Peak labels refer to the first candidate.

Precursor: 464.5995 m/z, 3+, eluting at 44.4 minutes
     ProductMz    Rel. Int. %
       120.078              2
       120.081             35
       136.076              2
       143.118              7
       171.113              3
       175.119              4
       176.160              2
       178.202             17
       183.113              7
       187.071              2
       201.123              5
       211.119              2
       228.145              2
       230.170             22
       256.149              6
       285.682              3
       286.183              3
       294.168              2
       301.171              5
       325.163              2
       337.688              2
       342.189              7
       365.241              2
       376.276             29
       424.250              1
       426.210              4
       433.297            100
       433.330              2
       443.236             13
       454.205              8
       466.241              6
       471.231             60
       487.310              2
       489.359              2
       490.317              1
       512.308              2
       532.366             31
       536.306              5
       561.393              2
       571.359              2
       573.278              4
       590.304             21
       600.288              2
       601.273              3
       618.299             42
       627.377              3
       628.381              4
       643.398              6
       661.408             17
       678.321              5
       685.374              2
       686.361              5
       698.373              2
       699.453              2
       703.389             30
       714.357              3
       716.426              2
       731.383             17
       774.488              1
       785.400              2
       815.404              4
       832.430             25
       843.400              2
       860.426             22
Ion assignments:
120.081	F immonium
211.119	b2-NH3
228.145	b2
230.170	whole tag
325.163	b3-NH3
342.189	b3
376.276	y1
433.297	y2
443.236	a4
454.205	b4-NH3
471.231	b4
532.366	y3
590.304	a5
600.288	b5-H2O
601.273	b5-NH3
618.299	b5
643.398	y4-H2O
661.408	y4
703.389	a6
714.357	b6-NH3
731.383	b6
774.488	y5
832.430	a7
843.400	b7-NH3
860.426	b7
Interpretation: RANEFLEVGK[TMT6plex], probability 0.99
Modifications: a TMT 6/10/11-plex tag on K10
Formula: C59[13C]4H103N16[15N]O18
Explained intensity: 79%
Bond coverage: 8 of 9
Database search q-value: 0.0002
Stretches of unproven order: R1-A2

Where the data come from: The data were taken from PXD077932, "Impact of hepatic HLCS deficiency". Taxon: Mus musculus. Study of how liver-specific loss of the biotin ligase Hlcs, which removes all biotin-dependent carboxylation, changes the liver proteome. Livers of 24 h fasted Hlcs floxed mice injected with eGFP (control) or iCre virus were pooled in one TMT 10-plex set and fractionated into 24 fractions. Experimental condition: run type: fraction series; material: liver; genotype: Hlcs floxed; time: 24 h fasted; tmt mix: eGFP-injected control and iCre-injected Hlcs liver knockout; fraction: 19. The digesting enzyme was trypsin. Fragmentation was carried out by HCD, with Orbitrap Fusion Lumos as the instrument.